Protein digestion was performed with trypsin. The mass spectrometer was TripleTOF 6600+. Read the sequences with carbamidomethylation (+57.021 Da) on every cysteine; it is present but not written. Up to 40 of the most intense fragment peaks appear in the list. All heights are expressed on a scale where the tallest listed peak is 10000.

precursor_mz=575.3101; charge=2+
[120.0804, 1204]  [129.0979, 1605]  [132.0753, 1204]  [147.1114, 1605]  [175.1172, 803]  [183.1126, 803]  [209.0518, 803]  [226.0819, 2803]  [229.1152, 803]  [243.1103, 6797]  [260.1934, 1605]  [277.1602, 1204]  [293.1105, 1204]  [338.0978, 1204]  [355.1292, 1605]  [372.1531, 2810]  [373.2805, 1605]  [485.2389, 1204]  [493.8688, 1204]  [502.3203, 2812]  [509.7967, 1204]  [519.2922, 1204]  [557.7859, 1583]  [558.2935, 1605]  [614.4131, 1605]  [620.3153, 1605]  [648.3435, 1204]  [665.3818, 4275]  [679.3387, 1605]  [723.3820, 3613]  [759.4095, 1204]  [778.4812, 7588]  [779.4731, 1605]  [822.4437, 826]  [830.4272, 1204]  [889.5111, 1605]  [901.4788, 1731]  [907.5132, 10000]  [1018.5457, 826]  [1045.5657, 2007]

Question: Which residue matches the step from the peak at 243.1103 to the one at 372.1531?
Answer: The difference is 129.0428, which corresponds to glutamate (E), residue mass 129.0426.

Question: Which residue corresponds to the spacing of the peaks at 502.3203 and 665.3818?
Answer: With a residue mass of 163.0633, tyrosine (Y) matches the gap of 163.0615.

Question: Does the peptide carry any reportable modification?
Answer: None.

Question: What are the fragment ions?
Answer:
* 147.11 = y1
* 260.19 = y2
* 373.28 = y3
* 502.32 = y4
* 665.38 = y5
* 778.48 = y6
* 907.51 = y7
* 243.11 = b2
* 372.15 = b3
* 485.24 = b4
* 889.51 = y7-H2O
* 1018.55 = y8-NH3
* 226.08 = b2-NH3
* 355.13 = b3-NH3
* 293.11 = int YE

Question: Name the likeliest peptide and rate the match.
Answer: NQELYELIK
Chance of being right: 0.99
Next best: n/a
Probably co-isolated: KFAGDTPLAVGFGVSTR, 3+, precursor 574.98. Ions: y1 175.12, y5 519.29, y7 723.38, y8 822.44, b9 901.48